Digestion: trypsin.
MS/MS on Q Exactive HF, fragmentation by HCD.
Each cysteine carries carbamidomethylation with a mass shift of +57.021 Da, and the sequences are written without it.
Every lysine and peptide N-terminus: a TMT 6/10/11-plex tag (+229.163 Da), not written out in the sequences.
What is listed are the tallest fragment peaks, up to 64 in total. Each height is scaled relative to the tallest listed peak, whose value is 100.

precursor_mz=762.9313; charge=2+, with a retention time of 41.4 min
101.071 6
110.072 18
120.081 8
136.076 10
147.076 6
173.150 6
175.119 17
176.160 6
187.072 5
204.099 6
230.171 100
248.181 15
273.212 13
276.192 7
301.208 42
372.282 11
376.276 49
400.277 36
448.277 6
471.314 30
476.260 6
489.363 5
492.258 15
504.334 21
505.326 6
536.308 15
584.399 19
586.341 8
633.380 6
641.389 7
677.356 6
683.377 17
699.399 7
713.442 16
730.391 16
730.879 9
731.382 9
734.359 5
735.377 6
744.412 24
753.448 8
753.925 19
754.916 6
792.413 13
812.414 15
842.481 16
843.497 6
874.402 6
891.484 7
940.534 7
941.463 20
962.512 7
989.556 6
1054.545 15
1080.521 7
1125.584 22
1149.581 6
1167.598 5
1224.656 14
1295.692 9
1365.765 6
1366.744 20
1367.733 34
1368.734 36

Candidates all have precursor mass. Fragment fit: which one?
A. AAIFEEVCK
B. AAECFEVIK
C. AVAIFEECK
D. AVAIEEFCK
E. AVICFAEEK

D, AVAIEEFCK. Matched b and y ions by option: 6 for A, 5 for B, 12 for C, 16 for D and 8 for E.

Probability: 0.99
Labelled peaks: 376.276 -> y1 +K; 536.308 -> y2 +C; 683.377 -> y3 +F; 812.414 -> y4 +E; 941.463 -> y5 +E; 1054.545 -> y6 +I; 1125.584 -> y7 +A; 1224.656 -> y8 +V; 301.208 -> b1 +A; 400.277 -> b2 +V; 471.314 -> b3 +A; 584.399 -> b4 +I; 713.442 -> b5 +E; 842.481 -> b6 +E; 989.556 -> b7 +F; 1149.581 -> b8 +C; 273.212 -> a1; 372.282 -> a2; 753.925 -> precursor-H2O++; 120.081 -> F immonium; 230.171 -> intact tag